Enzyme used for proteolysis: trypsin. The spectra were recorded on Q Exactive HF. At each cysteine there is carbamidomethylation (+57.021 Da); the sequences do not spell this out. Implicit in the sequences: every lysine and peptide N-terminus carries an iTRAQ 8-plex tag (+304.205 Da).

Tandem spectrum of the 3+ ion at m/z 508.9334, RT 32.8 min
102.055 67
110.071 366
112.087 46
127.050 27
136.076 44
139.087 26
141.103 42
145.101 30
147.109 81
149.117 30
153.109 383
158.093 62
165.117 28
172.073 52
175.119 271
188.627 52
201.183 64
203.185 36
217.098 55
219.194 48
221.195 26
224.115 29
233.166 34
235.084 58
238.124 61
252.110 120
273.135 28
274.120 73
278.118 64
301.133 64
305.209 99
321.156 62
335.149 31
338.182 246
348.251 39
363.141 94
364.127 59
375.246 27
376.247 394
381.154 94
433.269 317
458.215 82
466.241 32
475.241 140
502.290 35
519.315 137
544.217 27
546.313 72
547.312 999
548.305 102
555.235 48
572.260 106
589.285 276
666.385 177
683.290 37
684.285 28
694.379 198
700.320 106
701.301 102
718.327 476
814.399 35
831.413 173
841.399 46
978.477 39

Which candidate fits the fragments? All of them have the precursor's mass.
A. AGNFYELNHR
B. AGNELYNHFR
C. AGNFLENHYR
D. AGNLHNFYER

C; AGNFLENHYR. The b and y ion matches total 7 for A, 5 for B, 12 for C and 5 for D.

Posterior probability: 0.99
Assignments: y1 (175.12), y2 (338.18), y3 (475.24), y3++ (238.12), y4 (589.29), y5 (718.33), y6 (831.41), y7 (978.48), b1 (376.25), b2 (433.27), b3 (547.31), b4 (694.38), y1-NH3 (158.09), y2-NH3 (321.16), y3-NH3 (458.22), y4-NH3 (572.26), y5-H2O (700.32), y5-NH3 (701.30), a1 (348.25), a3 (519.32), a4 (666.39), internal-GN (172.07), internal-NH-CO (224.12), internal-NH (252.11), internal-ENH-H2O (363.14), internal-ENH (381.15), internal-ENHY (544.22), imm E (102.06), imm H (110.07), imm R-NH3 (112.09), imm Y (136.08)